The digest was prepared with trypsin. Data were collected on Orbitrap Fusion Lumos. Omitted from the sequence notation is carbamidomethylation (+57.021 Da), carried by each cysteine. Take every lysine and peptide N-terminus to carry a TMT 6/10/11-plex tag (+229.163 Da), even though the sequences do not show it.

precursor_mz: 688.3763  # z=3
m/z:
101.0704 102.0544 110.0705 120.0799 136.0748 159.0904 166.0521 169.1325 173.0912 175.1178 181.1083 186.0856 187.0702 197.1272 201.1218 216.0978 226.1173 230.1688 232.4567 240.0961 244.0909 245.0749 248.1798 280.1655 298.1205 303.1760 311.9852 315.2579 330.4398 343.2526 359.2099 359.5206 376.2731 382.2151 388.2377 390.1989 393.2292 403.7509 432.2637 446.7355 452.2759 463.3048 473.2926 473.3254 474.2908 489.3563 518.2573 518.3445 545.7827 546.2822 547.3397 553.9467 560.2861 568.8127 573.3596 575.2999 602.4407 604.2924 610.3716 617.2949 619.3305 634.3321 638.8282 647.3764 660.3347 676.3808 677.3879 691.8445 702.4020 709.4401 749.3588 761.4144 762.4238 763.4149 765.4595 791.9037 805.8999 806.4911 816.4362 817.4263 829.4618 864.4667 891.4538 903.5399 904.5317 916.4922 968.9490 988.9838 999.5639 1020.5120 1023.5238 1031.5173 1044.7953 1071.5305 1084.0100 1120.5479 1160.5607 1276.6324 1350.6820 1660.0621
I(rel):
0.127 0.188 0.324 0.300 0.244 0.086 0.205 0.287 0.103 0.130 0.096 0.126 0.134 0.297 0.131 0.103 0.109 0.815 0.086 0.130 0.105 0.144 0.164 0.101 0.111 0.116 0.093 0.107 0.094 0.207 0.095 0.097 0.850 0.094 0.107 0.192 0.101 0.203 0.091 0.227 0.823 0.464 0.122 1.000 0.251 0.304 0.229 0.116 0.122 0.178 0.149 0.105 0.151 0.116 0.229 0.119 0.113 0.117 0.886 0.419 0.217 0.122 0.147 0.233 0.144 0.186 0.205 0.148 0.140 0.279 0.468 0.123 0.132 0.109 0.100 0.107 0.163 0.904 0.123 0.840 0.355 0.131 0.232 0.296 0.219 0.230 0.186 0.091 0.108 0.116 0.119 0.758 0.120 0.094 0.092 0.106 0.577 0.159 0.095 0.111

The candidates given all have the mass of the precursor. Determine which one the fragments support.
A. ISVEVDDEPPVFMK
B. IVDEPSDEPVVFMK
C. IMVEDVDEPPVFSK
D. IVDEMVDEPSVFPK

Answer: C

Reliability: 99%
What each peak is:
m/z 806.4911: y5
m/z 610.3716: y3
m/z 376.2731: y1
m/z 817.4263: b5
m/z 452.2759: y6^2
m/z 230.1688: cleaved tag
m/z 1031.5173: b7
m/z 1160.5607: b8
m/z 463.3048: y2
m/z 120.0799: F immonium
m/z 903.5399: y6
m/z 709.4401: y4
m/z 474.2908: b2
m/z 916.4922: b6
m/z 573.3596: b3
m/z 343.2526: b1
m/z 403.7509: y5^2
m/z 102.0544: E immonium
m/z 702.4020: b4
m/z 315.2579: a1